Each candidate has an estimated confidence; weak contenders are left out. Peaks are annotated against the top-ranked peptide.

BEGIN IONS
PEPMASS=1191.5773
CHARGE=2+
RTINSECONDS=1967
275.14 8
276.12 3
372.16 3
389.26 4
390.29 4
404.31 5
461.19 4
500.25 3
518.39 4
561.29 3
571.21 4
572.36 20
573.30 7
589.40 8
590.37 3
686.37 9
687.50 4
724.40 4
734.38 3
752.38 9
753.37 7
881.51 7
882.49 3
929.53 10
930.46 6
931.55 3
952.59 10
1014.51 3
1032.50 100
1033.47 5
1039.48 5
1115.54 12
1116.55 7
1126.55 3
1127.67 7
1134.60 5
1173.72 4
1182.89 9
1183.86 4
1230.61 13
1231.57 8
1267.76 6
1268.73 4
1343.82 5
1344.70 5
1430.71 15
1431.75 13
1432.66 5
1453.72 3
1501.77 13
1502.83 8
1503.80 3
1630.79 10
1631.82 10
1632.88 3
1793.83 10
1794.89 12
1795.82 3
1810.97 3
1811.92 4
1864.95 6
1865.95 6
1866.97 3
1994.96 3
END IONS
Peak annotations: 275.14: y3 +GAK | 404.31: y4 +E | 686.37: y7 +NPA | 929.53: y9 +NE | 1115.54: y11 +SV | 1230.61: y12 +D | 1343.82: y13 +I | 1430.71: y14 +S | 1501.77: y15 +A | 1630.79: y16 +E | 1793.83: y17 +Y | 1864.95: y18 +A | 1127.67: y21^2 +FLE | 389.26: b3 +KFL | 518.39: b4 +E | 589.40: b5 +A | 752.38: b6 +Y | 881.51: b7 +E | 952.59: b8 +A | 1039.48: b9 +S | 1267.76: b11 +ID | 1453.72: b13 +SV | 1810.97: b16 +NEN | 372.16: b3-NH3 | 500.25: b4-H2O | 734.38: b6-H2O | 1134.60: b10-H2O | 561.29: a5 | 724.40: a6 | 572.36: y6 or b5-NH3 | 1182.89: p-H2O^2 | 590.37: b5 13C | 687.50: y7 13C | 882.49: b7 13C | 930.46: y9 13C | 1116.55: y11 13C | 1231.57: y12 13C | 1268.73: b11 13C | 1344.70: y13 13C | 1431.75: y14 13C | 1502.83: y15 13C | 1631.82: y16 13C | 1794.89: y17 13C | 1865.95: y18 13C
Proposed sequence: KFLEAYEASIDSVNENPAEGAK
Confidence in the match: 0.99
Calculated monoisotopic mass: 2381.1387 Da | Mass error: +0.6 ppm | Matched intensity: 65% | Bonds covered: 15 of 21 | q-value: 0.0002 | Observed mass: 2381.140 Da | Order taken from the database: F2-L3, S12-V13, N14-E15, P17-A18, G20-K22

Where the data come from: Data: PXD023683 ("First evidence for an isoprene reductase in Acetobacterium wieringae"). Sample details: organism: enrichment culture (Acetobacterium wieringae and Comamonas sp.); material: cells; medium: H2/bicarbonate minimal medium; treatment: no isoprene; time: 10 days. Digestion enzyme: trypsin. Data were collected with HCD fragmentation on Orbitrap Fusion Lumos. Fragments were measured at unit resolution, so match them within 0.5 m/z.